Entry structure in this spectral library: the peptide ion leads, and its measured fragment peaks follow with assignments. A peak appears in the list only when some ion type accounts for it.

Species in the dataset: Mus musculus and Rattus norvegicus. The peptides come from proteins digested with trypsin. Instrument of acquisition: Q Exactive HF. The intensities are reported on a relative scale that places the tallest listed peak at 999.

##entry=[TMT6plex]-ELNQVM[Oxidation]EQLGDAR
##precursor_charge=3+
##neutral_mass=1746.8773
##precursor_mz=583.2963
112.086	62 "R-17 immonium"
158.091	195 "y1-17"
175.118	316 "y1"
229.128	128 "y2-17"
230.169	999 "whole tag"
246.154	855 "y2"
331.216	191 "a1"
359.210	433 "b1"
418.203	155 "y4"
444.301	72 "a2"
472.293	375 "b2"
531.284	139 "y5"
558.344	69 "a3"
586.336	323 "b3"
659.346	99 "y6"
686.400	109 "a4"
714.394	521 "b4"
785.469	37 "a5"
788.383	189 "y7"
796.436	47 "b5-17"
813.463	177 "b5"
871.421	230 "y8-64"
935.423	118 "y8"
$$$$
Assignment confidence: almost certain, 99%

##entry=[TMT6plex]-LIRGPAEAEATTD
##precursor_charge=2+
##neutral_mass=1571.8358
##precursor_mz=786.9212
134.044	45 "y1"
155.081	98 "int. GP"
169.096	50 "int. PA"
173.091	76 "int. AT"
175.107	54 "int. TT-28"
183.076	45 "int. AE-18"
185.091	83 "int. TT-18"
201.086	64 "int. AE"
203.101	83 "int. TT"
217.080	72 "y2-18"
226.117	80 "int. GPA"
230.169	999 "whole tag"
235.091	227 "y2"
315.257	181 "a1"
343.252	447 "b1"
428.341	56 "a2"
456.335	236 "b2"
483.798	334 "b7^2"
583.838	299 "b9^2"
595.411	177 "b3-17"
619.354	385 "b10^2"
652.430	406 "b4-17"
669.880	570 "b11^2"
711.399	61 "b12-18^2"
711.894	65 "b12-17^2"
720.404	83 "b12^2"
777.916	356 "precursor-18^2"
938.595	97 "a7"
949.558	95 "b7-17"
966.593	75 "b7"
1166.673	185 "b9"
1237.699	92 "b10"
$$$$
Assignment confidence: almost certain, 99%